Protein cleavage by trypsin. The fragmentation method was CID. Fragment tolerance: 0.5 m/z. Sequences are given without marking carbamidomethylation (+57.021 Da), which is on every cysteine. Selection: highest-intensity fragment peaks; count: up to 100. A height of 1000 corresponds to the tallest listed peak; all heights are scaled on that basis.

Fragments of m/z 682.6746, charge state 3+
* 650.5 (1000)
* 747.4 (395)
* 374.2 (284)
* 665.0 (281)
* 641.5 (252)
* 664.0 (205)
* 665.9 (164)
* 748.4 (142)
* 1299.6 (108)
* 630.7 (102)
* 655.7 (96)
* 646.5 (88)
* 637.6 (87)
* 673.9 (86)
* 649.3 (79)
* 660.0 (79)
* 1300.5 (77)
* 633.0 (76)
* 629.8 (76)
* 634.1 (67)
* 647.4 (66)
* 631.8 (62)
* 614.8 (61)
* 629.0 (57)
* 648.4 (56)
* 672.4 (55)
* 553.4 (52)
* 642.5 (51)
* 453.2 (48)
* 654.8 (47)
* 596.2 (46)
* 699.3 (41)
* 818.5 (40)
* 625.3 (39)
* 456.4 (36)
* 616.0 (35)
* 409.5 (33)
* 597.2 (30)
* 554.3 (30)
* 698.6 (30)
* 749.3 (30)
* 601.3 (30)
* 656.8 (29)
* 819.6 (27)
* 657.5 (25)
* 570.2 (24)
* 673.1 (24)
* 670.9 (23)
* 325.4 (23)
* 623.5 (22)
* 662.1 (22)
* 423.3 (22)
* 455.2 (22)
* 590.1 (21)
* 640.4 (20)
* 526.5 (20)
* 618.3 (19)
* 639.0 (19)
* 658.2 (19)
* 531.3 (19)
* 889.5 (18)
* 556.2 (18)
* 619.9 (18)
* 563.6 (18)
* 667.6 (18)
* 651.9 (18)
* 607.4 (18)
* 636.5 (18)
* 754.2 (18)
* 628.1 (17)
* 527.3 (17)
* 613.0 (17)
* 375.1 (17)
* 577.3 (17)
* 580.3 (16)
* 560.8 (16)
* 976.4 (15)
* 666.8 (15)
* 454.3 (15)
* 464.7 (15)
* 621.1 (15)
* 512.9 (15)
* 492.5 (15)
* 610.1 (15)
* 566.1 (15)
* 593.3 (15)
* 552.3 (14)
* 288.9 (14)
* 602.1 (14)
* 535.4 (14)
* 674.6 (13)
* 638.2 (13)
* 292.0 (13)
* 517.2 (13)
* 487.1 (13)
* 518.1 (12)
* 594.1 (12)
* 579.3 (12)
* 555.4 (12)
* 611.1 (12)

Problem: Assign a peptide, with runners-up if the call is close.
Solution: RPNTGGAGGGGTSSAAPPPPPSR
ID confidence: very strong
Could also be: nothing close

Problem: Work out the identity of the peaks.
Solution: b16^2 or y6 (650.5), y7 (747.4), y7^2 (374.2), b16-H2O^2 (641.5), y7 isotope (748.4), b16 (1299.6), b16 isotope (1300.5), b15^2 (614.8), y5 (553.4), y8 (818.5), y4 (456.4)

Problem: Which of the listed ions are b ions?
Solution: b15 and b16.

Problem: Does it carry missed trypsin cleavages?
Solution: No, none.

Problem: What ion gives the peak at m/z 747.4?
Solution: You are looking at y7 at m/z 747.4, which corresponds to the last 7 residues (PPPPPSR), charge 1+.